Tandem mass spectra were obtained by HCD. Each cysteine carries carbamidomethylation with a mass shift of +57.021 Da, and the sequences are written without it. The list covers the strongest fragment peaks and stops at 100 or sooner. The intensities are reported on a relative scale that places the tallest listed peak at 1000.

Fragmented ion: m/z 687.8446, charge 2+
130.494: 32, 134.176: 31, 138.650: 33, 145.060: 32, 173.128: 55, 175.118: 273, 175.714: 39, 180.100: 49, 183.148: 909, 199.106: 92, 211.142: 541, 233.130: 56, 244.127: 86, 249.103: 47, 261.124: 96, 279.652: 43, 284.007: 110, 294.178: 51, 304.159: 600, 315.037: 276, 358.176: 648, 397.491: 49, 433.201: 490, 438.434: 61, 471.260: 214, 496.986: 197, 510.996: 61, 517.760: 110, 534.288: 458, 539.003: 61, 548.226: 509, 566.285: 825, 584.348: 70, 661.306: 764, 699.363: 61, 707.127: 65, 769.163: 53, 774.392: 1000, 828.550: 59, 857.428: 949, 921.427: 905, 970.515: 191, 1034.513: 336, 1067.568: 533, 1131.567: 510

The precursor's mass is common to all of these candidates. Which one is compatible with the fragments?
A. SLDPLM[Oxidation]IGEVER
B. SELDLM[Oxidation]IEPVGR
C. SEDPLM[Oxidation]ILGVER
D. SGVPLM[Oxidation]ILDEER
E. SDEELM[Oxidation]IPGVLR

Choose D, SGVPLM[Oxidation]ILDEER.

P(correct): 99%
Ions assigned: y6+ at 774.392 | y7-CH4SO+ at 857.428 | internal PL-CO at 183.148 | y7+ at 921.427 | y9++ at 566.285 | y5+ at 661.306 | internal PLM[Oxidation] at 358.176 | y2+ at 304.159 | internal PL at 211.142 | y9-CH4SO+ at 1067.568 | y9+ at 1131.567 | y4+ at 548.226 | y3+ at 433.201 | y9-CH4SO++ at 534.288 | y8+ at 1034.513 | y1+ at 175.118 | internal PLM[Oxidation]I at 471.260 | y8-CH4SO+ at 970.515 | y8++ at 517.760 | internal LM[Oxidation] at 261.124 | b3+ at 244.127 | internal LM[Oxidation]-CO at 233.130 | b2+ at 145.060